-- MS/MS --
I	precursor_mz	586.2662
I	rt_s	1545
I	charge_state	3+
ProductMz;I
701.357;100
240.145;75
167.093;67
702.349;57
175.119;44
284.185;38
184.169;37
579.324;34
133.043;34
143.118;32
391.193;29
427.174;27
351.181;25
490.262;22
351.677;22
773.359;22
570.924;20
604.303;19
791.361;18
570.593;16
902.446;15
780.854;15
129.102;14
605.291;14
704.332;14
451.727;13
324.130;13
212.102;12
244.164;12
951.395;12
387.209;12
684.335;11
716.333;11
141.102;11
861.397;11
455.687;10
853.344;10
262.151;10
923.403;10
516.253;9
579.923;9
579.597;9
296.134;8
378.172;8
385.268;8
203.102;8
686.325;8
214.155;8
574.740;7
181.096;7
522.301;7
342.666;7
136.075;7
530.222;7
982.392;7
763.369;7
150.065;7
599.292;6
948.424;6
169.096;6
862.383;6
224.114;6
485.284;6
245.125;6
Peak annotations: 701.357 is y6, 175.119 is y1, 133.043 is C(cam) immonium, 391.193 is y3, 351.181 is y6++, 490.262 is y4, 604.303 is y5, 684.335 is y6-NH3, 342.666 is y6-NH3++, 948.424 is y8
Ranked matches:
* [Carbamidomethyl]-RMEFTSSC[Carbamidomethyl]PNVSER (confidence 40%)
* RME[Carbamidomethyl]FTSSC[Carbamidomethyl]PNVSER (confidence 15%)

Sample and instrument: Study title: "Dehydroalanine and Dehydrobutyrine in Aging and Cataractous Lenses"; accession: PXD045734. Sample: Homo sapiens. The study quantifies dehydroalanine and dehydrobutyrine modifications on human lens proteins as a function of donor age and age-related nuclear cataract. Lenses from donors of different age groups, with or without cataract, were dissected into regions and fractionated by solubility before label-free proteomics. Sample details: material: lens fiber cells; extract: urea-insoluble fraction; lens region: cortex. Digest: trypsin. Acquisition: HCD on Q Exactive.